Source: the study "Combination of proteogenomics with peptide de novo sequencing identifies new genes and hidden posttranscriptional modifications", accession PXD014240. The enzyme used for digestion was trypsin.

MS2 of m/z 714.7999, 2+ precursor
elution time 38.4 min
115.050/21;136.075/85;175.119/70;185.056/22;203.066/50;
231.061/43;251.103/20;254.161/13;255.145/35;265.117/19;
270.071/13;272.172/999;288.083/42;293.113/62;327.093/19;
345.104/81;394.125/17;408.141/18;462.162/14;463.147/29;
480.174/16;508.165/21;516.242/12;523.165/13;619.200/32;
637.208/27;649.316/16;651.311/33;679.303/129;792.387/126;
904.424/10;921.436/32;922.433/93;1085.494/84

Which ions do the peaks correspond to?
175.119 (y(1) +R), 272.172 (y(2) +P), 516.242 (y(4) +ED), 679.303 (y(5) +Y), 792.387 (y(6) +I), 921.436 (y(7) +E), 115.050 (b(2) +GG), 345.104 (b(4) +N[Deamidated]D), 508.165 (b(5) +Y), 637.208 (b(6) +E), 254.161 (y(2)-18), 255.145 (y(2)-17), 327.093 (b(4)-18), 619.200 (b(6)-18), 480.174 (a(5)), 203.066 (internal-N[Deamidated]D-28), 231.061 (internal-N[Deamidated]D), 265.117 (internal-YE-28), 288.083 (internal-GN[Deamidated]D), 293.113 (internal-YE), 394.125 (internal-N[Deamidated]DY), 408.141 (internal-DYE), 523.165 (internal-N[Deamidated]DYE), 136.075 (imm(Y))

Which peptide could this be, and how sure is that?
#1 GGN[Deamidated]DYEIYEDPR: 98%